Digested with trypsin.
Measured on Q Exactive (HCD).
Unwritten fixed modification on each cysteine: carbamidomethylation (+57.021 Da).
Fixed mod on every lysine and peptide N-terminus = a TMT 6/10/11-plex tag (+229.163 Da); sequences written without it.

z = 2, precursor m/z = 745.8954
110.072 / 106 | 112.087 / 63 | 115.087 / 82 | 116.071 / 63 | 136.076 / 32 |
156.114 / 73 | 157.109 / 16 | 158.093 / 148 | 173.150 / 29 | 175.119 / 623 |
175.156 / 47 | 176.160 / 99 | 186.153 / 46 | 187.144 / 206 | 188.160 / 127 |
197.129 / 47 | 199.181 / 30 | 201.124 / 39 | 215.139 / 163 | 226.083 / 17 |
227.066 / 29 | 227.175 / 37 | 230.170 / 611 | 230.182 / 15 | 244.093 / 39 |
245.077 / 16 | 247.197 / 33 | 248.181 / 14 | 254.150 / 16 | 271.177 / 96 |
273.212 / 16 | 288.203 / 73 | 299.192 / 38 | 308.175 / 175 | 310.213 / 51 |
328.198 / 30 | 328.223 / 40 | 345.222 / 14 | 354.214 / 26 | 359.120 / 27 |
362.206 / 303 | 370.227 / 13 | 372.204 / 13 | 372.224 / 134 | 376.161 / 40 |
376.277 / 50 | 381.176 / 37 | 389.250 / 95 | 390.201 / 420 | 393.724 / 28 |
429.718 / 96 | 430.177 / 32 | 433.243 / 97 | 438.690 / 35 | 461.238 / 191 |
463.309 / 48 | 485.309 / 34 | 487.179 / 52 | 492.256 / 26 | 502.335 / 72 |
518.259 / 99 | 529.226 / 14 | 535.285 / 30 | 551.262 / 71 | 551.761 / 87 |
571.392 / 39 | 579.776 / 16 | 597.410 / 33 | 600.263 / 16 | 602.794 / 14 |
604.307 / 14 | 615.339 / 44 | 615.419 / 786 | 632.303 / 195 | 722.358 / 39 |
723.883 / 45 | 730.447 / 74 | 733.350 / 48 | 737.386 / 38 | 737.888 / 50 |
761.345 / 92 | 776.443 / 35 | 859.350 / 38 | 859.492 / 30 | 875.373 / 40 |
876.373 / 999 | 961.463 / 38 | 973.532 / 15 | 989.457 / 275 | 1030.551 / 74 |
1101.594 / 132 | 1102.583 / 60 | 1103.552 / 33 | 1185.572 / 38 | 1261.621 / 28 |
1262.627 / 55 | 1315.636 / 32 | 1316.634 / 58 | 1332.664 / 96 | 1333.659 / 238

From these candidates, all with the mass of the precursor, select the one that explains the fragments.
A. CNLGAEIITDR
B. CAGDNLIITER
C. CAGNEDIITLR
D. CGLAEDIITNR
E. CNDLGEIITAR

Candidate C: CAGNEDIITLR. Matched b and y ions per candidate: 3 for A, 7 for B, 17 for C, 3 for D and 3 for E.

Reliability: secure
Fragment matches:
* 175.119 = y1
* 288.203 = y2
* 389.250 = y3
* 502.335 = y4
* 615.419 = y5
* 730.447 = y6
* 859.492 = y7
* 973.532 = y8
* 1030.551 = y9
* 1101.594 = y10
* 390.201 = b1
* 461.238 = b2
* 518.259 = b3
* 632.303 = b4
* 761.345 = b5
* 876.373 = b6
* 989.457 = b7
* 157.109 = y1-H2O
* 158.093 = y1-NH3
* 271.177 = y2-NH3
* 372.224 = y3-NH3
* 485.309 = y4-NH3
* 597.410 = y5-H2O
* 859.350 = b6-NH3
* 1185.572 = b9-H2O
* 362.206 = a1
* 433.243 = a2
* 604.307 = a4
* 733.350 = a5
* 961.463 = a7
* 737.386 = precursor-NH3++
* 187.144 = IT-CO internal
* 197.129 = IT-H2O internal
* 199.181 = II-CO internal
* 215.139 = IT internal
* 226.083 = NE-H2O internal
* 227.066 = ED-H2O internal
* 227.175 = II internal
* 244.093 = NE internal
* 245.077 = ED internal
* 310.213 = IIT-H2O internal
* 328.223 = IIT internal
* 359.120 = NED internal
* 112.087 = imm(R-NH3)
* 230.170 = tag ion
* 737.888 = precursor-NH3++ iso1